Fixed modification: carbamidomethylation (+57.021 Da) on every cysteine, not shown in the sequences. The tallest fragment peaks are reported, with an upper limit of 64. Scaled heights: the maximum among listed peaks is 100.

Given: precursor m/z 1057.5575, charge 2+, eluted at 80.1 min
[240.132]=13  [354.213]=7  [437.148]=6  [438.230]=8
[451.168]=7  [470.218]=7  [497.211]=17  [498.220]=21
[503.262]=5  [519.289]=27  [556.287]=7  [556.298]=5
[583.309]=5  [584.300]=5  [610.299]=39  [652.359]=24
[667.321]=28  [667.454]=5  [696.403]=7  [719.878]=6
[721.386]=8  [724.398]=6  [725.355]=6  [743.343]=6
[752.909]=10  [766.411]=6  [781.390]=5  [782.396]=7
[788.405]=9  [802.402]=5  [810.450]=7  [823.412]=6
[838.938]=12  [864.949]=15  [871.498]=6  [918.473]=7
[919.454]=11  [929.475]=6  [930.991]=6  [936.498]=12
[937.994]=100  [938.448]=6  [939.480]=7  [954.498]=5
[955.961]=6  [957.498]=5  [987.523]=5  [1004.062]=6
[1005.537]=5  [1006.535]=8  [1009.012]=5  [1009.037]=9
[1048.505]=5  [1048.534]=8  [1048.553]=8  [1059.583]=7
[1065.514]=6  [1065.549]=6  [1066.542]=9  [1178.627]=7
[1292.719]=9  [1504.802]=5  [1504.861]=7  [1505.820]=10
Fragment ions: 438.230 is y3, 652.359 is y5, 918.473 is y7, 1065.549 is y8, 1178.627 is y9, 724.398 is y12++, 1504.802 is y13, 752.909 is y13++, 937.994 is y16++, 240.132 is b2, 497.211 is b4, 610.299 is b5, 667.321 is b6, 823.412 is b8, 936.498 is b9, 782.396 is b14++, 838.938 is b15++, 1048.505 is y8-NH3, 929.475 is y16-NH3++, 919.454 is b9-NH3, 1048.553 is precursor-H2O++
Candidate: [Delta:H(2)C(2)]-VNPCIGGVILFHETLYQK
ID confidence: fairly confident
PTMs: an acetaldehyde adduct on the N-terminus
Calculated monoisotopic mass: 2113.1030 Da
Mass error: -1.2 ppm
Matched intensity: 51%
Cleavages seen: 11 of 17
Source protein: Fructose-bisphosphate aldolase A (ALDOA, P04075)
Location: 70-87
Observed mass: 2113.100 Da
Order not fixed by the main ion series: V1-N2, P3-C4, G7-V8, H12-E13, Y16-K18

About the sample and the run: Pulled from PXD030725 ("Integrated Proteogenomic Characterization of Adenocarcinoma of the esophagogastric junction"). The biological material was derived from Homo sapiens. Recorded for this sample: material: esophagogastric junction tissue. The proteins had been digested by trypsin. Measurements were performed with autoflex as the instrument.